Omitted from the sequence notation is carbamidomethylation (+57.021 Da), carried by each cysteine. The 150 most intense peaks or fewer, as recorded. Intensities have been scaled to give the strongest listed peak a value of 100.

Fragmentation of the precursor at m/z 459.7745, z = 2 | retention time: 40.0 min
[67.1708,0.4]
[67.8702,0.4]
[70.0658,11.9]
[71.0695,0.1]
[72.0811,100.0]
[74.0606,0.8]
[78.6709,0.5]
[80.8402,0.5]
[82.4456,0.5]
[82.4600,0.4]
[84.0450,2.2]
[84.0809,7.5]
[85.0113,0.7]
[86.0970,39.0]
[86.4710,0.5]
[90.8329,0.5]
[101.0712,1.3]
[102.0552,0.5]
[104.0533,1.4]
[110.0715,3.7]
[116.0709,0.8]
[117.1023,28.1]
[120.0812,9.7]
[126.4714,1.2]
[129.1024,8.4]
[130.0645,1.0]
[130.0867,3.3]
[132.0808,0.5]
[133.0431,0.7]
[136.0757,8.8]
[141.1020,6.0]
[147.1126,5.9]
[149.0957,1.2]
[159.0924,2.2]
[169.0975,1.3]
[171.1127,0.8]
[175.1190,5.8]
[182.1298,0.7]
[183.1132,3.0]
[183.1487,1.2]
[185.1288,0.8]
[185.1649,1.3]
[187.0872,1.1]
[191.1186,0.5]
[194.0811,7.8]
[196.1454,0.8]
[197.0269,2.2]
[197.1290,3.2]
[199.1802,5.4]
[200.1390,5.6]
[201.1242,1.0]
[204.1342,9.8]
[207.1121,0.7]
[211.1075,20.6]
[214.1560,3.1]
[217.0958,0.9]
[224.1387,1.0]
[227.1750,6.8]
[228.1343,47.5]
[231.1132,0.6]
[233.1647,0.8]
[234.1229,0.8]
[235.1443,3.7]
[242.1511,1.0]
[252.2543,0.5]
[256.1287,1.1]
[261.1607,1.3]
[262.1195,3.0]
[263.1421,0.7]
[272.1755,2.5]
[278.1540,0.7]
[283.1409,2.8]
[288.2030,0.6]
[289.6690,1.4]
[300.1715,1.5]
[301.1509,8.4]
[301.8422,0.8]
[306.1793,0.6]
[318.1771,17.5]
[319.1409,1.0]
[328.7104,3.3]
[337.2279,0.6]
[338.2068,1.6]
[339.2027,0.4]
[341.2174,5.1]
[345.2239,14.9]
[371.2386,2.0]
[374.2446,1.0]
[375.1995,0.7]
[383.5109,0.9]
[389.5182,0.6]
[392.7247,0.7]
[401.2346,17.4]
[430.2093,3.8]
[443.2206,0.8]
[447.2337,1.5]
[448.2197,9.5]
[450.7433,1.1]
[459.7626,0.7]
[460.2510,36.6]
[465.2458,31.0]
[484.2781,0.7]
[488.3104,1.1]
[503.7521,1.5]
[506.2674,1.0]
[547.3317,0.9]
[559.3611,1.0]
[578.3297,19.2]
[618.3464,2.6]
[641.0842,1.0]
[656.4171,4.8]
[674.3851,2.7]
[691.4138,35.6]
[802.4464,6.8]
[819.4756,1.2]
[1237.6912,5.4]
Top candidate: VQLIFNGK
Confidence: very high, 99%
Theoretical neutral mass: 917.5335 Da
Matched intensity: 65%
Cleavages seen: 7 of 7
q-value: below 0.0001
Protein: Alanine--tRNA ligase (ALA1, A0A8S8ZG11)
Species: Sordaria macrospora
Neutral mass: 917.534 Da
Explained peaks:
72.0811  imm V
84.0450  imm Q-NH3
84.0809  imm K-NH3
86.0970  imm L/I
101.0712  imm Q
120.0812  imm F
129.1024  y1-H2O
130.0867  y1-NH3
147.1126  y1
199.1802  internal LI-CO
200.1390  a2
204.1342  y2
211.1075  b2-NH3
214.1560  internal QL-CO
227.1750  internal LI
228.1343  b2
233.1647  internal IF-CO
234.1229  internal FN-CO
242.1511  internal QL
261.1607  internal IF
262.1195  internal FN
289.6690  y5^2+
301.1509  y3-NH3
318.1771  y3
319.1409  internal FNG
341.2174  b3
374.2446  internal LIF
375.1995  internal IFN
447.2337  y4-H2O
448.2197  y4-NH3
465.2458  y4
578.3297  y5
674.3851  y6-NH3
691.4138  y6
802.4464  y7-NH3
819.4756  y7

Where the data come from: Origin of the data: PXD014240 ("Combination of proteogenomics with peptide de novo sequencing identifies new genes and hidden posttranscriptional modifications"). Sample source (organism): Sordaria macrospora. Digestion: trypsin.